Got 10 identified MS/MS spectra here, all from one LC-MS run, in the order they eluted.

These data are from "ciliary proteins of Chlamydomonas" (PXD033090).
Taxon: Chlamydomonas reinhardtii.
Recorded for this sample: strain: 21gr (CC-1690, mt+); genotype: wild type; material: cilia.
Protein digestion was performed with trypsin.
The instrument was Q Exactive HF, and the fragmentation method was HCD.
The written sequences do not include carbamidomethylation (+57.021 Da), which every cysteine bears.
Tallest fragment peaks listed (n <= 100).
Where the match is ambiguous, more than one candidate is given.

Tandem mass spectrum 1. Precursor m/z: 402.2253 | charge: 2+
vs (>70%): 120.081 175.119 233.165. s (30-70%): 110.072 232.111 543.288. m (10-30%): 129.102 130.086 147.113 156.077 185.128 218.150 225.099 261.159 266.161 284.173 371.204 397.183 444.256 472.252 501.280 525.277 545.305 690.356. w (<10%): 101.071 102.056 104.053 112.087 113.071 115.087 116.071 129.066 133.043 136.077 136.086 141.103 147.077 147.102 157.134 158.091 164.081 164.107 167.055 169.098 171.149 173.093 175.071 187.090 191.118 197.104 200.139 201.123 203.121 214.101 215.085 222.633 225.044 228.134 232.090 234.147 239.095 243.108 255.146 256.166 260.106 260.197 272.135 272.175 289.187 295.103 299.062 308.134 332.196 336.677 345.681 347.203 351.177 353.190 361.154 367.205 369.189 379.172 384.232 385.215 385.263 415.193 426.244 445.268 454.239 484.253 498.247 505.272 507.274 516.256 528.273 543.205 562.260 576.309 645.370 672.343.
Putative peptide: LFATSHK, 99%
Chemical formula: C37H58N10O10 | Share of listed intensity explained: 50% | From protein: MIR domain-containing protein (CHLRE_16g665450v5, A0A2K3CTW4) | Position in protein: 686-692
Peak assignments:
- 147.113: y1 +K
- 284.173: y2 +H
- 371.204: y3 +S
- 472.252: y4 +T
- 543.288: y5 +A
- 690.356: y6 +F
- 345.681: y6^2
- 261.159: b2 +LF
- 332.196: b3 +A
- 129.102: y1-18
- 130.086: y1-17
- 266.161: y2-18
- 353.190: y3-18
- 454.239: y4-18
- 525.277: y5-18
- 672.343: y6-18
- 336.677: y6-18^2
- 233.165: a2
- 173.093: int AT
- 197.104: int SH-28
- 225.099: int SH
- 397.183: int ATSH
- 110.072: imm(H)
- 120.081: imm(F)

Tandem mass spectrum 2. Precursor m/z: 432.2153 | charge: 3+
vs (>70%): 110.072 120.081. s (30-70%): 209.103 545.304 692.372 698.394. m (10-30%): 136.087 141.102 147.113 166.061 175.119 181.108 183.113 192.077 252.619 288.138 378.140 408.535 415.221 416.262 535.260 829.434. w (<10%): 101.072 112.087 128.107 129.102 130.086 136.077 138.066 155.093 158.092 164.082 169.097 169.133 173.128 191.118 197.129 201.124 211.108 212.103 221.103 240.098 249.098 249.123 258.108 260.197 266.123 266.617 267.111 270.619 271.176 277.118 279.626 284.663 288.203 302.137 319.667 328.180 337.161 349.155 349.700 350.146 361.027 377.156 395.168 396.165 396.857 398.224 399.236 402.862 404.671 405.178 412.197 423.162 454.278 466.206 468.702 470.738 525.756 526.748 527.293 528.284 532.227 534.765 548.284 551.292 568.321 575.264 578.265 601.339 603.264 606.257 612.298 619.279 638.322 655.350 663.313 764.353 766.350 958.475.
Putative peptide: AHQEHFEQIR, 99%
Chemical formula: C56H83N19O17 | Share of listed intensity explained: 61% | From protein: Flagellar radial spoke protein 3 (RSP3, P12759) | Position in protein: 188-197
Peak assignments:
- 175.119: y1 +R
- 288.203: y2 +I
- 416.262: y3 +Q
- 545.304: y4 +E
- 692.372: y5 +F
- 829.434: y6 +H
- 415.221: y6^2
- 958.475: y7 +E
- 612.298: y9^2 +HQ
- 408.535: y9^3
- 209.103: b2 +AH
- 337.161: b3 +Q
- 466.206: b4 +E
- 603.264: b5 +H
- 302.137: b5^2
- 158.092: y1-17
- 271.176: y2-17
- 399.236: y3-17
- 527.293: y4-18
- 528.284: y4-17
- 470.738: y7-18^2
- 534.765: y8-18^2
- 535.260: y8-17^2
- 181.108: a2
- 575.264: a5
- 240.098: int QE-18
- 249.098: int EH-18
- 249.123: int FE-28
- 258.108: int QE
- 266.123: int HQ
- 267.111: int EH
- 277.118: int FE
- 377.156: int HQE-18
- 395.168: int HQE
- 405.178: int FEQ
- 532.227: int HQEH
- 101.072: imm(Q)
- 110.072: imm(H)
- 112.087: imm(R-17)
- 120.081: imm(F)

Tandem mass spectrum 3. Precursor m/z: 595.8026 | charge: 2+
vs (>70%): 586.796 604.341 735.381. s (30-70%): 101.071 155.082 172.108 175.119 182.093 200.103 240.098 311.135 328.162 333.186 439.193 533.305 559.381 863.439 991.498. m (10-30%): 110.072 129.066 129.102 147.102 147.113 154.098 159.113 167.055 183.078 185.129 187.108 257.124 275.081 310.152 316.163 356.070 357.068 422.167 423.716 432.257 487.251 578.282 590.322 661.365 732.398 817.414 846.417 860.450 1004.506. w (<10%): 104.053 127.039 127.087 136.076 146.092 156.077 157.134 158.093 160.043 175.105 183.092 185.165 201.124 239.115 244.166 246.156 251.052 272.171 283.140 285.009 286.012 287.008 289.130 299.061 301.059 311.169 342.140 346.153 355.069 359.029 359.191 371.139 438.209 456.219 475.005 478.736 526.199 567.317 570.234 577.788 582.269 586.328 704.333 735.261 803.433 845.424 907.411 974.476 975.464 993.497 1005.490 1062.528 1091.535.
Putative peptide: QAQQMATVSAR, 99%
Chemical formula: C47H83N17O17S | Share of listed intensity explained: 62% | From protein: Intraflagellar transport protein 81 (IFT81, Q68RJ5) | Position in protein: 346-356
Peak assignments:
- 175.119: y1 +R
- 246.156: y2 +A
- 333.186: y3 +S
- 432.257: y4 +V
- 533.305: y5 +T
- 604.341: y6 +A
- 735.381: y7 +M
- 863.439: y8 +Q
- 991.498: y9 +Q
- 1062.528: y10 +A
- 200.103: b2 +QA
- 328.162: b3 +Q
- 456.219: b4 +Q
- 158.093: y1-17
- 316.163: y3-17
- 586.328: y6-18
- 359.191: y7-18^2
- 845.424: y8-18
- 846.417: y8-17
- 974.476: y9-17
- 487.251: y9-18^2
- 182.093: b2-18
- 183.078: b2-17
- 310.152: b3-18
- 311.135: b3-17
- 438.209: b4-18
- 439.193: b4-17
- 570.234: b5-17
- 101.071: a1
- 172.108: a2
- 586.796: precursor-18^2
- 159.113: int VS-28
- 187.108: int VS
- 201.124: int TV
- 257.124: int QQ
- 104.053: imm(M)

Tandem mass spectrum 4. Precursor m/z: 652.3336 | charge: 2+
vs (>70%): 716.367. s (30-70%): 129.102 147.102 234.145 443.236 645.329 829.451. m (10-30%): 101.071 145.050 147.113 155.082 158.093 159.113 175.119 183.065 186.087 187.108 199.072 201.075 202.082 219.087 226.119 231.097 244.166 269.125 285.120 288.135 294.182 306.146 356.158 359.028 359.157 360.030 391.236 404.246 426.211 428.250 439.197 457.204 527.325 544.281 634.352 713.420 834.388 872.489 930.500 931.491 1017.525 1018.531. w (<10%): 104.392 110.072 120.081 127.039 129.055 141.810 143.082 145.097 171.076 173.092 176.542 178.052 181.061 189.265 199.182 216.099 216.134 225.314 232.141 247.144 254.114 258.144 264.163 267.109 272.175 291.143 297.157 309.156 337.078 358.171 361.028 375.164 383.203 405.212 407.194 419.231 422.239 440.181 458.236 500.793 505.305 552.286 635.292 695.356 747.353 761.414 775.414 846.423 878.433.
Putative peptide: ATNSTIATTPGGGR, 99%
Chemical formula: C52H90N18O21 | Share of listed intensity explained: 31% | From protein: Uncharacterized protein (CHLRE_16g678808v5, A0A2K3CU23) | Position in protein: 979-992
Peak assignments:
- 175.119: y1 +R
- 232.141: y2 +G
- 443.236: y5 +PGG
- 544.281: y6 +T
- 645.329: y7 +T
- 716.367: y8 +A
- 829.451: y9 +I
- 930.500: y10 +T
- 1017.525: y11 +S
- 173.092: b2 +AT
- 158.093: y1-17
- 426.211: y5-17
- 155.082: b2-18
- 269.125: b3-18
- 356.158: b4-18
- 457.204: b5-18
- 145.097: a2
- 1018.531: y11 M+1

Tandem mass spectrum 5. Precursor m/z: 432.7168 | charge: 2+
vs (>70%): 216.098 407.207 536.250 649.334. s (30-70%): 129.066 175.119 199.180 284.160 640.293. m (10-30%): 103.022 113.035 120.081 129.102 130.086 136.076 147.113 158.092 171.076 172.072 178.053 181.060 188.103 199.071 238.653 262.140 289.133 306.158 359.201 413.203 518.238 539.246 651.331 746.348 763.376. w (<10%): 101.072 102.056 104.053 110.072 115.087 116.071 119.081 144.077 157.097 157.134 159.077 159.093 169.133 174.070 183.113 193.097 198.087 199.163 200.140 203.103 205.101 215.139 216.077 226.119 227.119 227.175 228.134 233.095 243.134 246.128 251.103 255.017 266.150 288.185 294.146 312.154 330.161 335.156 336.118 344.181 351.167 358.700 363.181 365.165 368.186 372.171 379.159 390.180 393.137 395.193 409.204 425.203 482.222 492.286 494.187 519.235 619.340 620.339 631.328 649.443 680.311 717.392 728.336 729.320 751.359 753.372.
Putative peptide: TNLETMR, 99%
Chemical formula: C34H61N11O13S | Share of listed intensity explained: 48% | From protein: Trichohyalin-plectin-homology domain-containing protein (CHLRE_02g078550v5, A0A2K3E0E3) | Position in protein: 456-462
Peak assignments:
- 175.119: y1 +R
- 306.158: y2 +M
- 407.207: y3 +T
- 536.250: y4 +E
- 649.334: y5 +L
- 763.376: y6 +N
- 216.098: b2 +TN
- 158.092: y1-17
- 289.133: y2-17
- 390.180: y3-17
- 518.238: y4-18
- 631.328: y5-18
- 746.348: y6-17
- 198.087: b2-18
- 199.071: b2-17
- 312.154: b3-17
- 188.103: a2
- 200.140: int NL-28
- 205.101: int TM-28
- 215.139: int LE-28
- 228.134: int NL
- 233.095: int TM
- 243.134: int LE
- 344.181: int LET
- 102.056: imm(E)
- 104.053: imm(M)

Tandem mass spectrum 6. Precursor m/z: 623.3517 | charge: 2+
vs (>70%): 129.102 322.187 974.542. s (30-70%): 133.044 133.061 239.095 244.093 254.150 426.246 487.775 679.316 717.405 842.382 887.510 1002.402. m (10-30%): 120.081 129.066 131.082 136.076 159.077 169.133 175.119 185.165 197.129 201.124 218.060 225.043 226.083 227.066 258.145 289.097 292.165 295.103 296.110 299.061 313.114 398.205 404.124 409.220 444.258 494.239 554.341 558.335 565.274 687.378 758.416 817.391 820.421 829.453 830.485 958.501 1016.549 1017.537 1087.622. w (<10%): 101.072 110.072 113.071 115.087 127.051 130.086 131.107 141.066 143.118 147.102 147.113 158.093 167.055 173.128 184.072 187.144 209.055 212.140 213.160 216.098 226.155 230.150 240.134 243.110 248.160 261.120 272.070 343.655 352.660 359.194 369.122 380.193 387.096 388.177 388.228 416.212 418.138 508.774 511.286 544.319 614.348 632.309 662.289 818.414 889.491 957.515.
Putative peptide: GTISGIYKPGPR, 99%
Chemical formula: C56H92N16O16 | Share of listed intensity explained: 34% | From protein: Fibrocystin-L (CHLRE_07g340450v5, A0A2K3DKH4) | Position in protein: 3874-3885
Peak assignments:
- 175.119: y1 +R
- 426.246: y4 +PGP
- 554.341: y5 +K
- 717.405: y6 +Y
- 830.485: y7 +I
- 887.510: y8 +G
- 444.258: y8^2
- 1087.622: y10 +IS
- 544.319: y10^2
- 159.077: b2 +GT
- 359.194: b4 +IS
- 416.212: b5 +G
- 974.542: b10
- 487.775: b10^2
- 158.093: y1-17
- 409.220: y4-17
- 141.066: b2-18
- 254.150: b3-18
- 398.205: b5-18
- 511.286: b6-18
- 957.515: b10-17
- 131.082: a2
- 614.348: precursor-18^2
- 240.134: int ISG-18
- 258.145: int ISG
- 136.076: imm(Y)
Likely also present: DQCYNAGDFR (2+, m/z 623.25): b2 244.093, y2 322.187, b3 404.124, y4 494.239, y5 565.274, y6 679.316, y7 842.382

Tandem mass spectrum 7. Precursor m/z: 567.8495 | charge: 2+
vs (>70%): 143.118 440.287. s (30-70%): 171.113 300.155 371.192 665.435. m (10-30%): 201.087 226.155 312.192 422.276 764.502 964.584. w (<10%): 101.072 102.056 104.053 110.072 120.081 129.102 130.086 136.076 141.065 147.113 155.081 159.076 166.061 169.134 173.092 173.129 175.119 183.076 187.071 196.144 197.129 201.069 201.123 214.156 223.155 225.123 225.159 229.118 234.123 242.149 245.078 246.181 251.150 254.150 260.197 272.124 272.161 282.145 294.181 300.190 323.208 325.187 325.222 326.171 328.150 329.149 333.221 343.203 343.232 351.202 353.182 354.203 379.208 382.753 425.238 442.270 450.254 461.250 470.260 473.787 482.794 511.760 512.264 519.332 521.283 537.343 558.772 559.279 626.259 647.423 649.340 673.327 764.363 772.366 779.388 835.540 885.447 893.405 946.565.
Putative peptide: AVEAVPKPPVK, 99%
Chemical formula: C53H91N13O14 | Share of listed intensity explained: 80% | From protein: Flagellar radial spoke protein 3 (RSP3, P12759) | Position in protein: 458-468
Peak assignments:
- 147.113: y1 +K
- 246.181: y2 +V
- 343.232: y3 +P
- 440.287: y4 +P
- 665.435: y6 +PK
- 333.221: y6^2
- 764.502: y7 +V
- 382.753: y7^2
- 835.540: y8 +A
- 964.584: y9 +E
- 482.794: y9^2
- 171.113: b2 +AV
- 300.155: b3 +E
- 371.192: b4 +A
- 470.260: b5 +V
- 129.102: y1-18
- 130.086: y1-17
- 325.222: y3-18
- 422.276: y4-18
- 946.565: y9-18
- 473.787: y9-18^2
- 282.145: b3-18
- 353.182: b4-18
- 143.118: a2
- 272.161: a3
- 169.134: int VP-28
- 173.092: int EA-28
- 183.076: int EA-18
- 197.129: int VP
- 201.087: int EA
- 201.123: int VE-28
- 226.155: int PK
- 229.118: int VE
- 294.181: int PPV
- 323.208: int PKP
- 519.332: int PKPPV
- 102.056: imm(E)

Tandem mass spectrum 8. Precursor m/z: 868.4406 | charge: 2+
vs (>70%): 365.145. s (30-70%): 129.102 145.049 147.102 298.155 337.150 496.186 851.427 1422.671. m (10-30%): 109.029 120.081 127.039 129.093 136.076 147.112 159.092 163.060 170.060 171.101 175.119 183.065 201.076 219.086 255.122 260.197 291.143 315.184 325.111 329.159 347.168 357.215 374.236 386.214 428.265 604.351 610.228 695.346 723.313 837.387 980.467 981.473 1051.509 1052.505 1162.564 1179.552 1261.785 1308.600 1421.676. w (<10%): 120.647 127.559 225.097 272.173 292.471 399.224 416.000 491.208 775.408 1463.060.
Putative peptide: WKLEQAEGVYASAQR, 99%
Chemical formula: C77H118N22O24 | Share of listed intensity explained: 31% | From protein: EFHB C-terminal EF-hand domain-containing protein (CHLRE_18g749947v5, A0A2K3CNK8) | Position in protein: 93-107
Peak assignments:
- 175.119: y1 +R
- 695.346: y6
- 851.427: y8 +GV
- 980.467: y9 +E
- 1051.509: y10 +A
- 1179.552: y11 +Q
- 1308.600: y12 +E
- 1421.676: y13 +L
- 775.408: y14^2 +K
- 315.184: b2 +WK
- 428.265: b3 +L
- 1162.564: y11-17
- 298.155: b2-17
- 136.076: imm(Y)
- 159.092: imm(W)
- 1052.505: y10 M+1
- 1422.671: y13 M+1

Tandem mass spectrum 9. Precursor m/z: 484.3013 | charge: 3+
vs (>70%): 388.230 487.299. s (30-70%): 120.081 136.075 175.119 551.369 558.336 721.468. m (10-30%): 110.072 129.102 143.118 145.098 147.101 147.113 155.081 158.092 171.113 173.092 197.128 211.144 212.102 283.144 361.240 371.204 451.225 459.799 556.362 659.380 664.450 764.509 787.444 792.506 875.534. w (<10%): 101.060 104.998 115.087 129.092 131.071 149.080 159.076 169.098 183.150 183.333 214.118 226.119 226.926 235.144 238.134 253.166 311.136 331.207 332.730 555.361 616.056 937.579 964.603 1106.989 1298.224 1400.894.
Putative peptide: IRPIALGATAVGGVR, 99%
Chemical formula: C64H115N21O17 | Share of listed intensity explained: 61% | From protein: Uncharacterized protein (CHLRE_17g708750v5, A0A2K3CPG2) | Position in protein: 253-267
Peak assignments:
- 175.119: y1 +R
- 331.207: y3 +GV
- 388.230: y4 +G
- 487.299: y5 +V
- 558.336: y6 +A
- 659.380: y7 +T
- 787.444: y9 +GA
- 551.369: b5
- 664.450: b6 +L
- 332.730: b6^2
- 721.468: b7 +G
- 361.240: b7^2
- 792.506: b8 +A
- 964.603: b10 +TA
- 158.092: y1-17
- 371.204: y4-17
- 253.166: b2-17
- 875.534: b9-18
- 764.509: a8
- 143.118: int LG-28
- 145.098: int AT-28
- 155.081: int AT-18
- 171.113: int LG
- 173.092: int AT
- 183.150: int PI-28
- 211.144: int PI
- 214.118: int VGG

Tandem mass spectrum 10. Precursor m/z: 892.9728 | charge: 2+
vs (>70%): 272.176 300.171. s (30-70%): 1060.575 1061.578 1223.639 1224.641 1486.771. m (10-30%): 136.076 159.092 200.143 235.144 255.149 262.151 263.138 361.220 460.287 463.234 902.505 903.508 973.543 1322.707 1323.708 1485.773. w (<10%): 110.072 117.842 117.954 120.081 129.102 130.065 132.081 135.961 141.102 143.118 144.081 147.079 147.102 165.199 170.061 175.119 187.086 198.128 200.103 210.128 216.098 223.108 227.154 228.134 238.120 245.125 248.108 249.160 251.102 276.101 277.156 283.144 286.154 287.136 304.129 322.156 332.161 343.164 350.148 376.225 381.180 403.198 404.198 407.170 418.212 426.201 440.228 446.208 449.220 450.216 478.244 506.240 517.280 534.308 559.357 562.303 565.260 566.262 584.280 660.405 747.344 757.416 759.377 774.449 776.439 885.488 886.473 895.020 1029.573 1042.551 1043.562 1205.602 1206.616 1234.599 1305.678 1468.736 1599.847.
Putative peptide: WIYVYSAQNTVVVSR, 99%
Chemical formula: C83H125N21O23 | Share of listed intensity explained: 72%
Peak assignments:
- 175.119: y1 +R
- 262.151: y2 +S
- 361.220: y3 +V
- 460.287: y4 +V
- 559.357: y5 +V
- 660.405: y6 +T
- 774.449: y7 +N
- 902.505: y8 +Q
- 973.543: y9 +A
- 1060.575: y10 +S
- 1223.639: y11 +Y
- 1322.707: y12 +V
- 1485.773: y13 +Y
- 300.171: b2 +WI
- 463.234: b3 +Y
- 562.303: b4 +V
- 245.125: y2-17
- 757.416: y7-17
- 1206.616: y11-17
- 1305.678: y12-17
- 1468.736: y13-17
- 272.176: a2
- 534.308: a4
- 200.103: int AQ
- 216.098: int NT
- 223.108: int YS-28
- 235.144: int YV-28
- 249.160: int IY-28
- 251.102: int YS
- 263.138: int YV
- 277.156: int IY
- 287.136: int SAQ
- 376.225: int IYV
- 426.201: int YVY
- 136.076: imm(Y)
- 159.092: imm(W)
- 903.508: y8 M+1
- 1061.578: y10 M+1
- 1224.641: y11 M+1